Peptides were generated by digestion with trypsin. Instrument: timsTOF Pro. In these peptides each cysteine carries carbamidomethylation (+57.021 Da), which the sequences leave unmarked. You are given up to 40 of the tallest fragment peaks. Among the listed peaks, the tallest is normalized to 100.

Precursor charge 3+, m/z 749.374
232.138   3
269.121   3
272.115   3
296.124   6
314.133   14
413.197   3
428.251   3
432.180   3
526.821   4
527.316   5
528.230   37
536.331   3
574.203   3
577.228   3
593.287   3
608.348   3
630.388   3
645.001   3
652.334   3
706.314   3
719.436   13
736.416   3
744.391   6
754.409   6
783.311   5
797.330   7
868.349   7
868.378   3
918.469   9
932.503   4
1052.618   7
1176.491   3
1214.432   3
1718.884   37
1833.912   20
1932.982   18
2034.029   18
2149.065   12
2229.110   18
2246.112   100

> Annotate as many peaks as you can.
719.436: y7 | 1052.618: y10 +PHV | 526.821: y10++ | 608.348: y11++ +Y | 1718.884: y16 | 1833.912: y17 +D | 1932.982: y18 +V | 645.001: y18+++ | 2034.029: y19 +T | 2149.065: y20 +D | 314.133: b3 +PDT | 413.197: b4 +V | 528.230: b5 +D | 797.330: b8 +PDG | 868.378: b9 +A | 296.124: b3-H2O | 1176.491: b11-H2O | 2246.112: p

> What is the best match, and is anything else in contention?
PDTVDPDGAYYPHVALFAGLK [confident, 99%]